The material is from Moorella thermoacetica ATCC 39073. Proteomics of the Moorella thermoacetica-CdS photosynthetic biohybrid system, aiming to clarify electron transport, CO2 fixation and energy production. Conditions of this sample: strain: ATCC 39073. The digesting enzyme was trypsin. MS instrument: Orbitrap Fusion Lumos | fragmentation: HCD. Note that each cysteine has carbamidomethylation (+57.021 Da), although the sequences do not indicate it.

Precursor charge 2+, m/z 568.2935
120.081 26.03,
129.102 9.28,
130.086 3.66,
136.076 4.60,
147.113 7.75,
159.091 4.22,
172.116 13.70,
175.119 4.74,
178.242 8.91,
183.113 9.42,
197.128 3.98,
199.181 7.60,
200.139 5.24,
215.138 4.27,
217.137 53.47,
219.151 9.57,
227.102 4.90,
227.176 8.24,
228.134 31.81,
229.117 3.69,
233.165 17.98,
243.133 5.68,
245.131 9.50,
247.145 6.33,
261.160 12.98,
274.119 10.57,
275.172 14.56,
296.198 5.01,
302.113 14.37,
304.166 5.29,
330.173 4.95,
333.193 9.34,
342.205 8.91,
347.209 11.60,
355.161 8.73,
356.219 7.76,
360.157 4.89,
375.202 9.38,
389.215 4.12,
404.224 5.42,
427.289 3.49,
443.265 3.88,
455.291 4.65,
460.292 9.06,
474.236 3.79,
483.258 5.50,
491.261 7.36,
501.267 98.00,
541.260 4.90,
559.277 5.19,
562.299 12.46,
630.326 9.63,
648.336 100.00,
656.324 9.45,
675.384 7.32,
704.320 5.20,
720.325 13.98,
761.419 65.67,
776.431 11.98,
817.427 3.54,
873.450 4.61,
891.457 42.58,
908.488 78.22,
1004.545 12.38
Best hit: MLDTLASAWK 0.99
Modifications: none
Formula: C51H82N12O15S
Order not fixed by the main ion series: S7-A8
Peaks accounted for:
ion	m/z
y1	147.11
y2	333.19
y4	491.26
y5	562.30
y6	675.38
y7	776.43
y8	891.46
y9	1004.55
b2	245.13
b3	360.16
y1-H2O	129.10
y1-NH3	130.09
y4-NH3	474.24
y8-H2O	873.45
a2	217.14
Imm-W	159.09
Likely also present: AGVFLFPEGAK (2+, m/z 568.31): b3 228.13, y3 275.17, b4 375.20, y5 501.27, y6 648.34, y7 761.42, y8 908.49